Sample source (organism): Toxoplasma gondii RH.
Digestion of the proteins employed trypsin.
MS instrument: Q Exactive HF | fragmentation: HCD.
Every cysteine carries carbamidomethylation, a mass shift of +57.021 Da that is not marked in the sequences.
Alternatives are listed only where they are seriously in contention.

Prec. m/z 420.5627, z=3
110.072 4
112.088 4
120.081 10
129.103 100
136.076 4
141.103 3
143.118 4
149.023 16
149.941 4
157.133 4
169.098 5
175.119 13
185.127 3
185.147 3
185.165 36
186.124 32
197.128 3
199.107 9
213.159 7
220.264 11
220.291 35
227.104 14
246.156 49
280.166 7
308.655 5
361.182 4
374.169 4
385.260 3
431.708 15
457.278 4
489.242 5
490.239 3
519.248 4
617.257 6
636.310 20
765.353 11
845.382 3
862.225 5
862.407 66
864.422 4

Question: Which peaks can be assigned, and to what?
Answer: 175.12 is y1 +R, 246.16 is y2 +A, 361.18 is y3 +D, 489.24 is y4 +Q, 636.31 is y5 +F, 765.35 is y6 +E, 862.41 is y7 +P, 431.71 is y7^2, 213.16 is b2 +VL, 845.38 is y7-17, 185.17 is a2, 186.12 is internal-GK, 199.11 is internal-PE-28, 227.10 is internal-PE, 374.17 is internal-PEF, 617.26 is internal-PEFQD, 112.09 is R-17 immonium, 120.08 is F immonium

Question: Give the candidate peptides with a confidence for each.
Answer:
1. VLGKPEFQDAR - 99%

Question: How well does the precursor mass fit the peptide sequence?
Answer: The m/z calculates to 420.5629, so the error is -0.6 ppm.

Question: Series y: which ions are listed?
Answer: y1, y2, y3, y4, y5, y6 and y7.

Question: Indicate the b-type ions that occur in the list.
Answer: b2.